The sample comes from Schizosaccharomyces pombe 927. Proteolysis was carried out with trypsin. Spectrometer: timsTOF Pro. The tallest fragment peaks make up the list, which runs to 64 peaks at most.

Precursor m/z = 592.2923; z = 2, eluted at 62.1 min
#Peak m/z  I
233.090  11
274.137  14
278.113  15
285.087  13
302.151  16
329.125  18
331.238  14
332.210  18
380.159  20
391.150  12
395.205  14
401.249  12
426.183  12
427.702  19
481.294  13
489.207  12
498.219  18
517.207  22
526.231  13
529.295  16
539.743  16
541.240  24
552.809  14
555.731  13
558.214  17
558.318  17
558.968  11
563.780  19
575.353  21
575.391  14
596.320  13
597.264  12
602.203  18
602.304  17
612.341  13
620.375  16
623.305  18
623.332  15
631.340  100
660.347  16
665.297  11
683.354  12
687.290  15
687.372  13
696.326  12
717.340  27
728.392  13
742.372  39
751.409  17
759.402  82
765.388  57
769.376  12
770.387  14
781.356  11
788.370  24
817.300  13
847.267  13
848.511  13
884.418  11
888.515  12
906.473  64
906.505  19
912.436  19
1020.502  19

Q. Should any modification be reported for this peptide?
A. No modification to report.

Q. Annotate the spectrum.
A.
631.340: y5
759.402: y6
906.473: y7
742.372: y6-NH3
1020.502: y8
278.113: b2

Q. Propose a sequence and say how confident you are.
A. YNFQDEVLR, probability 99%

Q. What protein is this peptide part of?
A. Mechanosensitive ion channel protein Msy1 (msy1, O74839), residues 778 to 786.

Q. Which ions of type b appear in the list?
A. b2.